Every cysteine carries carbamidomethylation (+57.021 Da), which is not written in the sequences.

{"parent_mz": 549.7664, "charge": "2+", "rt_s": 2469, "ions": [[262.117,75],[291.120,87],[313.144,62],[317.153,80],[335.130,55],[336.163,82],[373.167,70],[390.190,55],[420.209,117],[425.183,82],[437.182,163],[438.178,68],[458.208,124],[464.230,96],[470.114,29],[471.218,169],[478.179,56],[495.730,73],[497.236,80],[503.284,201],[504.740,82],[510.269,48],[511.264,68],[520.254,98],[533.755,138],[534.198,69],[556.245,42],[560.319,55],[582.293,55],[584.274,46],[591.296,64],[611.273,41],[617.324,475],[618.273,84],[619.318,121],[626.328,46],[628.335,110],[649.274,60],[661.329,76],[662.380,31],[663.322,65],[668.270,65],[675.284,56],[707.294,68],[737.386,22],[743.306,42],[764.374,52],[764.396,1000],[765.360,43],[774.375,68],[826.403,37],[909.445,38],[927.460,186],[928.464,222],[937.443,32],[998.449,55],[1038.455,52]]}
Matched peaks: 503.284 y4+ | 617.324 y5+ +N | 764.396 y6+ +F | 927.460 y7+ +Y | 464.230 y7++ | 335.130 b3+ +GNY | 373.167 y3-NH3+ | 909.445 y7-H2O+ | 425.183 int(NYF) | 471.218 int(NLNE)
Proposed peptide: GNYFNLNEK [99%]
Modifications: none
Molecular formula: C49H71N13O16
Monoisotopic mass: 1097.5142 Da
Error: +3.7 ppm
Cleavages seen: 4 of 8
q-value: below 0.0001
Order not fixed by the main ion series: G1-N2, L6-K9

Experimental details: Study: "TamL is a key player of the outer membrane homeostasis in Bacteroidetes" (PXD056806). organism=Flavobacterium johnsoniae. Sample conditions: medium: CYE medium. Protease for the digest: trypsin. Instrument = timsTOF Pro.